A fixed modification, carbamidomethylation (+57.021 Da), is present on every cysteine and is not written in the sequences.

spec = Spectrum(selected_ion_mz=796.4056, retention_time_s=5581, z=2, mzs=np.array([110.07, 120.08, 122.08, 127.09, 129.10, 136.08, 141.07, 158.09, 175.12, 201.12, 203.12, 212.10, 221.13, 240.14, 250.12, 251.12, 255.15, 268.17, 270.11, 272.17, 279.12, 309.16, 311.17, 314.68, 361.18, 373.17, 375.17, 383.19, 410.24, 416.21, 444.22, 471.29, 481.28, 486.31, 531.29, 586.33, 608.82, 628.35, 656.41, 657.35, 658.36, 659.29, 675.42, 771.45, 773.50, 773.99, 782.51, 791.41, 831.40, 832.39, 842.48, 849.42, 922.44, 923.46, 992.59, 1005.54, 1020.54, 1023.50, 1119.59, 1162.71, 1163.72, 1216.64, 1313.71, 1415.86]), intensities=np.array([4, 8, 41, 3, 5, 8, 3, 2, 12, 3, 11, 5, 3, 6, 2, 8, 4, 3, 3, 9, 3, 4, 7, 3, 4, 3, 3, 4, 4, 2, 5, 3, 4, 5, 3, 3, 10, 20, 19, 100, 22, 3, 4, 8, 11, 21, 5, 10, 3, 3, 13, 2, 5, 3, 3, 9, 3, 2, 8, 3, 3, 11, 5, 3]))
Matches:
- FMPPNYADGLTLPR (secure, 99%)
Elemental formula: C73H110N18O20S
Theoretical neutral mass: 1590.7864 Da
Explained intensity: 48%
Backbone bonds with an ion: 10 of 13
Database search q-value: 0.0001
From protein: Peroxinectin, putative (IscW_ISCW007552, B7PUM7)
Observed mass: 1590.797 Da
Residues whose order the peaks leave open: F1-M2, G9-L10, T11-L12
Matched peaks: 120.08 is imm(F), 136.08 is imm(Y), 158.09 is y1-17, 175.12 is y1, 212.10 is PN internal, 251.12 is a2, 255.15 is y2-17, 272.17 is y2, 279.12 is b2, 309.16 is PPN internal, 375.17 is PNY internal, 486.31 is y4, 608.82 is y11(2+), 656.41 is y6, 657.35 is y12(2+), 771.45 is y7, 842.48 is y8, 1005.54 is y9, 1119.59 is y10, 1216.64 is y11

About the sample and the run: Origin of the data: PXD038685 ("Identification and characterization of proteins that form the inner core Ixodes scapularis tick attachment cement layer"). The study covers Ixodes scapularis and Oryctolagus cuniculus. The study identifies proteins forming the inner core layer of Ixodes scapularis attachment cement, aiming to find targets whose disruption would prevent tick feeding. Cement was isolated by laser-capture microdissection from cryosections of rabbit skin biopsies at sites where adult female ticks had been attached for 6 h or 24 h, and proteins were identified by LC-MS/MS, with unfed tick mouthparts used for comparison. Enzymatic digestion was performed using trypsin. MS used: Q Exactive HF.